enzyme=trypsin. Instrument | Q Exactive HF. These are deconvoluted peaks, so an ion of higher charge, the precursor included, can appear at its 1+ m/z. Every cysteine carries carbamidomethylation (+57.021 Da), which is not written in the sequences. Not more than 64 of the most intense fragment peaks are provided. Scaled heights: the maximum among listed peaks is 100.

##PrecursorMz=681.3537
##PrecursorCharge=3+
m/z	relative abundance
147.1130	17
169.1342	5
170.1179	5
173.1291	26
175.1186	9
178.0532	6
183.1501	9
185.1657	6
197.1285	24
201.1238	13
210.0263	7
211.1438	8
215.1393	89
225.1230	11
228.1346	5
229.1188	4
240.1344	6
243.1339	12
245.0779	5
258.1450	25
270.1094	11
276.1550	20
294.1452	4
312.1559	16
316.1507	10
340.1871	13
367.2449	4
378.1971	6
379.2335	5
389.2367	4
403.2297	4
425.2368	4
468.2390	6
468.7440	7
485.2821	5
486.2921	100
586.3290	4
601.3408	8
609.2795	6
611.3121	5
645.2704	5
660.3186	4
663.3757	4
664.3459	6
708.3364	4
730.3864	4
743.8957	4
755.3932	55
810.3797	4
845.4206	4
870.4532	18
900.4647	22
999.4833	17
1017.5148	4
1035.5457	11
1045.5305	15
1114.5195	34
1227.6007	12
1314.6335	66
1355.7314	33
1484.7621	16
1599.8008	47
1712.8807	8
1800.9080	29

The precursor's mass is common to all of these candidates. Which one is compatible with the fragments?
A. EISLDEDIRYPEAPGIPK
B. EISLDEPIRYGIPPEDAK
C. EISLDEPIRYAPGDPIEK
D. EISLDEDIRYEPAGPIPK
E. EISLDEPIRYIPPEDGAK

C: EISLDEPIRYAPGDPIEK.

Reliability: very high
Ion assignments: 147.1130 y1 | 276.1550 y2 | 389.2367 y3 | 486.2921 y4 | 755.3932 y7 | 378.1971 y7++ | 1355.7314 y12 | 1484.7621 y13 | 1599.8008 y14 | 1712.8807 y15 | 900.4647 y16++ | 243.1339 b2 | 258.1450 y2-H2O | 225.1230 b2-H2O | 312.1559 b3-H2O | 425.2368 b4-H2O | 1035.5457 b9-H2O | 215.1393 a2 | 173.1291 int. IS-CO | 183.1501 int. PI-CO | 201.1238 int. IS | 211.1438 int. PI | 229.1188 int. LD | 245.0779 int. DE | 270.1094 int. PGD | 316.1507 int. SLD | 340.1871 int. EPI | 367.2449 int. PIR